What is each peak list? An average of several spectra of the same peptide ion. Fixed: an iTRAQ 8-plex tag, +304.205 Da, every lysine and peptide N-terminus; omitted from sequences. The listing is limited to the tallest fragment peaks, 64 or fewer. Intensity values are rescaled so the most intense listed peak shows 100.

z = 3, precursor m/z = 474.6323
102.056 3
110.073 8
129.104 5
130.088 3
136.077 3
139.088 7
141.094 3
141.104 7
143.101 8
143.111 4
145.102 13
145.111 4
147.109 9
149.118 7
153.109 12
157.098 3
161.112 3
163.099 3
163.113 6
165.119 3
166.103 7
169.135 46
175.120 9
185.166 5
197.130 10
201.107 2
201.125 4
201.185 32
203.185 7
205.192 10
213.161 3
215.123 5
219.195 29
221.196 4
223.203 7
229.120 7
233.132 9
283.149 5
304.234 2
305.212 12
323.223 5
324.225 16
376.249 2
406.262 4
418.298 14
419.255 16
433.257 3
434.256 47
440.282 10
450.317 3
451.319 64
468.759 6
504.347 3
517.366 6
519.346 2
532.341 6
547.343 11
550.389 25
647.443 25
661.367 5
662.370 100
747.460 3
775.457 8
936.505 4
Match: EIDIPVK (very strong, 99%)
Modified residues: only the fixed ones; Matched intensity: 54%; Bond coverage: 6 of 6; Residues whose order the peaks leave open: none
What each peak is: E immonium (102.056) | int. PV-28 (169.135) | int. PV (197.130) | int. ID-28 (201.125) | int. ID (229.120) | tag ion (305.212) | y3^2 (324.225) | a1 (406.262) | b1 (434.256) | y1 (451.319) | a2 (519.346) | b2 (547.343) | y2 (550.389) | y3 (647.443) | b3 (662.370) | a4 (747.460) | b4 (775.457)

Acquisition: Source organism: Escherichia coli. The fragments were produced by HCD.